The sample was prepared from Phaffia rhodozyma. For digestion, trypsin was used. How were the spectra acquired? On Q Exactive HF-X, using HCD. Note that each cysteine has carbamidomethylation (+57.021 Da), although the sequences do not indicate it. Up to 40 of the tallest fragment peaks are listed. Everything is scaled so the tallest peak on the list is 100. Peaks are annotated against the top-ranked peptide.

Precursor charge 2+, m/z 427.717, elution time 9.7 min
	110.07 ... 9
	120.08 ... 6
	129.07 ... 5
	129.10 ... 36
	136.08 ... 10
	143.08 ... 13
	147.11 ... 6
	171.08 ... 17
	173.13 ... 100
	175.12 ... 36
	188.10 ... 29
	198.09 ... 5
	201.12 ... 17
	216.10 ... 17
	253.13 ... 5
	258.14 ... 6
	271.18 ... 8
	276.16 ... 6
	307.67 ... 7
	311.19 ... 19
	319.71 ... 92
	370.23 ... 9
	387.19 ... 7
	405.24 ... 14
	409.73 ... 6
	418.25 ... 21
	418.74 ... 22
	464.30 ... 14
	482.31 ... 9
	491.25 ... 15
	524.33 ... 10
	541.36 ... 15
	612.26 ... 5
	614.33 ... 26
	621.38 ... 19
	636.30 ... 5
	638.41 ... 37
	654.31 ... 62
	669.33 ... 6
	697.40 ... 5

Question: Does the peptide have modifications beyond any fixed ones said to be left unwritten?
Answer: None to report.

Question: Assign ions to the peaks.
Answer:
173.13 → a2
654.31 → y5
129.10 → y1-H2O
201.12 → b2
491.25 → y4
136.08 → imm. Y
387.19 → y3-NH3
147.11 → y1
276.16 → y2
258.14 → y2-H2O
636.30 → y5-H2O

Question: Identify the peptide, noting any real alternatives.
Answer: TVYSQEK (confidence 90%)